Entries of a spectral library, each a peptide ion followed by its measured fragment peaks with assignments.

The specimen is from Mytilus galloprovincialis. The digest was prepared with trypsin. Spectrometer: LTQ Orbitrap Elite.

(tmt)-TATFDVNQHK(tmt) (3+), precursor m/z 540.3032
1) [101.071,44] [imm Q]
2) [110.071,257] [imm H]
3) [120.081,170] [imm F]
4) [132.141,28]
5) [173.149,21]
6) [175.119,29]
7) [175.156,24]
8) [187.108,29]
9) [188.160,28]
10) [221.103,35]
11) [230.170,445] [tag ion]
12) [248.181,25]
13) [249.099,22]
14) [250.805,18]
15) [251.248,620]
16) [253.241,590]
17) [253.254,50]
18) [255.261,582]
19) [257.256,577]
20) [257.268,54]
21) [259.274,358]
22) [261.269,641]
23) [263.103,31]
24) [287.191,20]
25) [301.244,26]
26) [313.244,23]
27) [329.238,27]
28) [330.269,25]
29) [331.217,67] [b1]
30) [375.273,26]
31) [376.276,411] [y1]
32) [386.260,24]
33) [402.255,85] [b2]
34) [459.278,26]
35) [472.305,22]
36) [475.307,37] [a3]
37) [485.291,45] [b3-H2O]
38) [503.303,296] [b3]
39) [513.335,254] [y2]
40) [606.347,18]
41) [622.377,44] [a4]
42) [624.368,75] [y3-NH3]
43) [641.392,31] [y3]
44) [650.374,84] [b4]
45) [693.414,34]
46) [720.399,33]
47) [738.405,28] [y4-NH3]
48) [755.432,36] [y4]
49) [764.394,36]
50) [765.398,999] [b5]
51) [836.471,18] [a6]
52) [864.466,95] [b6]
53) [882.476,19]
54) [919.570,42]
55) [922.516,66]
56) [976.207,24]
57) [978.512,71] [b7]
58) [979.500,41]
59) [1035.632,23]
60) [1161.303,24]
61) [1202.423,23]
62) [1305.737,31]
63) [1477.685,26]
64) [1497.251,26]
Estimated confidence: firm, 99%

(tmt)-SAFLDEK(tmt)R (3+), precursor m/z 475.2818
1) [110.072,50]
2) [112.087,36] [imm R-NH3]
3) [116.071,31]
4) [120.081,287] [imm F]
5) [136.076,88]
6) [141.103,50]
7) [173.150,35]
8) [175.119,313] [y1]
9) [176.160,46]
10) [188.160,48]
11) [230.170,516] [tag ion]
12) [251.248,999]
13) [253.242,961]
14) [253.253,100]
15) [255.249,88]
16) [255.261,954]
17) [257.255,853]
18) [259.262,90]
19) [261.268,999]
20) [289.209,37] [a1]
21) [317.202,92] [b1]
22) [330.272,35]
23) [349.305,56]
24) [360.245,56] [a2]
25) [376.276,105]
26) [388.239,241] [b2]
27) [430.287,44]
28) [503.294,58]
29) [506.304,52]
30) [507.313,123] [a3]
31) [515.352,78] [y2-NH3]
32) [535.308,401] [b3]
33) [584.838,29]
34) [601.390,33]
35) [618.414,56]
36) [620.394,35] [a4]
37) [644.384,173]
38) [648.393,75] [b4]
39) [716.417,35]
40) [759.421,97] [y4-NH3]
41) [763.419,367] [b5]
42) [765.970,28]
43) [776.450,33] [y4]
44) [789.511,41]
45) [790.517,150]
46) [822.865,31]
47) [831.641,40]
48) [872.505,33] [y5-NH3]
49) [889.525,62] [y5]
50) [892.465,61] [b6]
51) [942.663,34]
52) [1039.559,44]
53) [1098.570,38]
54) [1107.577,79]
55) [1109.581,233]
56) [1111.579,128]
57) [1112.599,112]
58) [1115.589,182]
59) [1123.582,39]
60) [1135.559,31]
61) [1178.594,31]
62) [1188.751,33]
63) [1213.711,34]
64) [1385.143,41]
Estimated confidence: firm, 99%